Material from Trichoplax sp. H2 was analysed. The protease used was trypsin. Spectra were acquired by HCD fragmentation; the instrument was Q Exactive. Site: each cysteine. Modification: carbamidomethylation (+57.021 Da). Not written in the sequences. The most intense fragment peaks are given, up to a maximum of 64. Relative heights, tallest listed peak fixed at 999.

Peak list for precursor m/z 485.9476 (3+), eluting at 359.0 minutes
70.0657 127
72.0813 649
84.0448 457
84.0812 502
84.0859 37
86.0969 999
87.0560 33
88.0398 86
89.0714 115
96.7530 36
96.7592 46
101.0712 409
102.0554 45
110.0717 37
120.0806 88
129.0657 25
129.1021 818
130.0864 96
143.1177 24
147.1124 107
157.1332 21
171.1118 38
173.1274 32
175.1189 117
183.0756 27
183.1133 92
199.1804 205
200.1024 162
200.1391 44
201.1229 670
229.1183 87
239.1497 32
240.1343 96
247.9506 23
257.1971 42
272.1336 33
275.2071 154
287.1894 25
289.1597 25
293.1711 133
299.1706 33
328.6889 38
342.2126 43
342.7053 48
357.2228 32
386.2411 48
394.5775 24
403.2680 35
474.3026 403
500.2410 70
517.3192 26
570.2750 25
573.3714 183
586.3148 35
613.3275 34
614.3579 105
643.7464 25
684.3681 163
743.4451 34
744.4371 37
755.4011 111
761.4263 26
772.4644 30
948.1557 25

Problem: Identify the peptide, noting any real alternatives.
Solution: {"DLDRIAAQVAQKK": 0.99}

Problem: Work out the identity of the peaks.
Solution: imm L/I = 86.0969, y1-H2O = 129.1021, a2 = 201.1229, imm V = 72.0813, imm K-NH3 = 84.0812, imm Q-NH3 = 84.0448, imm Q = 101.0712, y4 = 474.3026, y5 = 573.3714, b6 = 684.3681, internal AQ = 200.1024, y2 = 275.2071, b7 = 755.4011, y1 = 147.1124, y11^2 = 614.3579, y1-NH3 = 130.0864, b2 = 229.1183, a1 = 88.0398, b4 = 500.2410, y3-NH3 = 386.2411, y6-NH3^2 = 342.7053, y2-H2O = 257.1971, internal VA = 171.1118, y3 = 403.2680, b5 = 613.3275, internal AQV = 299.1706, internal DR = 272.1336, y7 = 772.4644, y5^2 = 287.1894, internal VA-CO = 143.1177

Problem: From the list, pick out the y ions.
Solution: y1, y2, y3, y4, y5, y7 and y11.

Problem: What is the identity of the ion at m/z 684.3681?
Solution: That peak, m/z 684.3681, is b6: the first 6 residues (DLDRIA), charge 1+.

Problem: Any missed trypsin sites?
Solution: Total missed: 2 (after R4 and K12).